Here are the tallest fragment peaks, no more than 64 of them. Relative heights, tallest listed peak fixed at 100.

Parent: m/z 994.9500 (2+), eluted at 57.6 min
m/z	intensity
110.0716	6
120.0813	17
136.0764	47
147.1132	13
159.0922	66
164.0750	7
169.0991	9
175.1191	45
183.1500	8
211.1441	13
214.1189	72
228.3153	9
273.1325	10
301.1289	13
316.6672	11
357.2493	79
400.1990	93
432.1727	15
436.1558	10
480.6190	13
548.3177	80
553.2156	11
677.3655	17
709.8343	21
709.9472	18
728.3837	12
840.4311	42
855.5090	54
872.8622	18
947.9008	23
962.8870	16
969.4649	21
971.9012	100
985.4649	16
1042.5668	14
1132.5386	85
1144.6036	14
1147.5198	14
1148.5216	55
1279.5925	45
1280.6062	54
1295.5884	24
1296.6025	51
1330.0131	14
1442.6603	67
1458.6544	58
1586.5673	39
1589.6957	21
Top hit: VNWM[Oxidation]YFYEYEPIYR (99%)
Modified residues: oxidation on M4
Formula: C97H125N19O25S
Theoretical neutral mass: 1987.8815 Da
Mass error: +2.0 ppm
Matched intensity: 52%
Bond coverage: 10 of 13
Neutral mass: 1987.885 Da
Stretches of unproven order: V1-N2, P11-Y13
Annotation:
400.1990,b3
1132.5386,y8
548.3177,y4
214.1189,b2
1442.6603,y10
159.0922,Imm-W
1280.6062,y9 isotope
136.0764,Imm-Y
1279.5925,y9
175.1191,y1
840.4311,y6
1589.6957,y11
969.4649,y7
677.3655,y5
120.0813,Imm-F
301.1289,int. NW
211.1441,int. PI
273.1325,int. NW-CO
183.1500,int. PI-CO

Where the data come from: The sample was obtained from Homo sapiens. The enzyme used for digestion was trypsin. The fragmentation method was HCD.